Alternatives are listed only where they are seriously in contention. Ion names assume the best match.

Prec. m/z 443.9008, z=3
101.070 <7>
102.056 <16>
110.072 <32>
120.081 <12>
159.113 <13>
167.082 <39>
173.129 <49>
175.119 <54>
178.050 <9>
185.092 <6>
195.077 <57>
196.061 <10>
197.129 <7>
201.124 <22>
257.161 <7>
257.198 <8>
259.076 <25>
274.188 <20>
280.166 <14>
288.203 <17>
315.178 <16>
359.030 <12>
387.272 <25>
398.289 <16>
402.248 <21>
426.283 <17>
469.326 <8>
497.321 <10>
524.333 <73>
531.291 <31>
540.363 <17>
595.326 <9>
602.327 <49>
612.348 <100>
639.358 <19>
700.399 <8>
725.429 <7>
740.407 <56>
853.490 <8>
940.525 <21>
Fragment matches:
ion	m/z
a1+	102.056
H immonium	110.072
y1+	175.119
y2-NH3+	257.161
b2-H2O+	259.076
y2+	274.188
y3+	387.272
y4+	524.333
y5+	639.358
y6+	740.407
y7+	853.490
y8+	940.525
Candidate sequences:
* EM[+15.9949]LSLTDHLVR (0.99)
Modifications: oxidation on M2
Molecular formula: C56H96N16O19S
Monoisotopic mass: 1328.6758 Da
Mass error: +3.6 ppm
Bonds covered: 8 of 10
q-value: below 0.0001
Neutral mass: 1328.681 Da
Residues whose order the peaks leave open: E1-L3
Further peaks fit a co-eluting peptide: RLGVADIAEQVR, 3+, precursor 442.92. Ions: y3+ 402.248, b4+ 426.283, b5+ 497.321, y4+ 531.291, y5+ 602.327, b6+ 612.348, b7+ 725.429

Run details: Sample details: material: cell pellet. Digestion: trypsin. Spectrometer: Q Exactive.